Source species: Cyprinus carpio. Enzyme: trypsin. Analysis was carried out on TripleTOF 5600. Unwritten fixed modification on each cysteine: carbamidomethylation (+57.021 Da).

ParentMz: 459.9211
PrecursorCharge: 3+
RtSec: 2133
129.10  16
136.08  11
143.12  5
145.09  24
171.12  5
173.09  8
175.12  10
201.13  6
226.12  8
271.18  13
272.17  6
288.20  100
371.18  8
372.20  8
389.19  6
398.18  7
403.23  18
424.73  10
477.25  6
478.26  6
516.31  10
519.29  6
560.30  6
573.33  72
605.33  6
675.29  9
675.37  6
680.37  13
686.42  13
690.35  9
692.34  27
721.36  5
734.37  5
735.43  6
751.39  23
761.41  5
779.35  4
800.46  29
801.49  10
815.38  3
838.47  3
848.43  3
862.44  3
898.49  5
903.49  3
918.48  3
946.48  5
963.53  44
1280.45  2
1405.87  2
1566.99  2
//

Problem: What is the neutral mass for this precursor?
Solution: 1376.741 Da = 3 × (m/z − 1.00728).

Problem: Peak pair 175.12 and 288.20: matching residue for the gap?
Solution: Gap of 113.08 observed, consistent with residue mass 113.08 for leucine or isoleucine (L/I).

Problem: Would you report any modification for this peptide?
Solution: The answer is no.

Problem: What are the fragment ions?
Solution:
* 175.12 = y1
* 288.20 = y2
* 403.23 = y3
* 516.31 = y4
* 573.33 = y5
* 686.42 = y6
* 800.46 = y7
* 963.53 = y8
* 173.09 = b2
* 692.34 = b6
* 862.44 = b8
* 271.18 = y2-NH3
* 145.09 = a2
* 519.29 = int(KYNL)
* 136.08 = immonium Y

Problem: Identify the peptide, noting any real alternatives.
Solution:
#1 TANKYNLGLDLR (0.99)

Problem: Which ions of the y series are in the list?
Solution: y1, y2, y3, y4, y5, y6, y7 and y8.

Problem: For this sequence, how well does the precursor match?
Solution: The computed m/z is 459.9210; the error is therefore +0.2 ppm.

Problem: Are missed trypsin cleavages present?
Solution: 1, namely after K4.